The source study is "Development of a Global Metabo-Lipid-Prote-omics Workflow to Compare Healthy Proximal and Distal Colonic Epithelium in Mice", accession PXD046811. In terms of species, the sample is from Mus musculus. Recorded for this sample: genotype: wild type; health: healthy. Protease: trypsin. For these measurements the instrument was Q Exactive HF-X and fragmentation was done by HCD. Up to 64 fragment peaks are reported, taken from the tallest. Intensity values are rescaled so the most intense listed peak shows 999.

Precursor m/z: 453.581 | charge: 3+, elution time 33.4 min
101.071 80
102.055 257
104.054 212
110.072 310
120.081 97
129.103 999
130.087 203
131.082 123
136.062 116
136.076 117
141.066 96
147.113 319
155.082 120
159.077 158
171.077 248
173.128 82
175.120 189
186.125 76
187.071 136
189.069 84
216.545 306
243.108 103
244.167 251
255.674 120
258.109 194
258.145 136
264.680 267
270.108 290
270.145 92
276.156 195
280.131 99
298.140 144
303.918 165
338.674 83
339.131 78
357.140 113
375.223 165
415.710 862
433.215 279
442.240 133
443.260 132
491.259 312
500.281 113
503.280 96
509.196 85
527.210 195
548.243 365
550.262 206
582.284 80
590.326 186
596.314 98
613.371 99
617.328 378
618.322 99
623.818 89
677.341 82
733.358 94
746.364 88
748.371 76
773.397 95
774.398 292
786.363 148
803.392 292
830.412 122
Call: LKGGSLGENQVEK, almost certain, 99%
Chemical formula: C57H99N17O21
Monoisotopic mass: 1357.7201 Da
Explained intensity: 32%
Backbone bonds with an ion: 8 of 12
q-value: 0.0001
Peak assignments:
101.071 80 imm. Q
102.055 257 imm. E
104.054 212 n/a
110.072 310 n/a
120.081 97 n/a
129.103 999 y1-H2O
130.087 203 y1-NH3
131.082 123 n/a
136.062 116 n/a
136.076 117 n/a
141.066 96 n/a
147.113 319 y1
155.082 120 n/a
159.077 158 n/a
171.077 248 n/a
173.128 82 n/a
175.120 189 n/a
186.125 76 n/a
187.071 136 n/a
189.069 84 n/a
216.545 306 n/a
243.108 103 n/a
244.167 251 n/a
255.674 120 n/a
258.109 194 n/a
258.145 136 y2-H2O
264.680 267 n/a
270.108 290 n/a
270.145 92 n/a
276.156 195 y2
280.131 99 n/a
298.140 144 n/a
303.918 165 n/a
338.674 83 n/a
339.131 78 n/a
357.140 113 n/a
375.223 165 y3
415.710 862 n/a
433.215 279 n/a
442.240 133 n/a
443.260 132 b5
491.259 312 n/a
500.281 113 n/a
503.280 96 y4
509.196 85 n/a
527.210 195 n/a
548.243 365 n/a
550.262 206 y11-H2O++
582.284 80 n/a
590.326 186 n/a
596.314 98 n/a
613.371 99 b7
617.328 378 y5
618.322 99 n/a
623.818 89 n/a
677.341 82 n/a
733.358 94 n/a
746.364 88 y6
748.371 76 n/a
773.397 95 n/a
774.398 292 n/a
786.363 148 y7-NH3
803.392 292 y7
830.412 122 n/a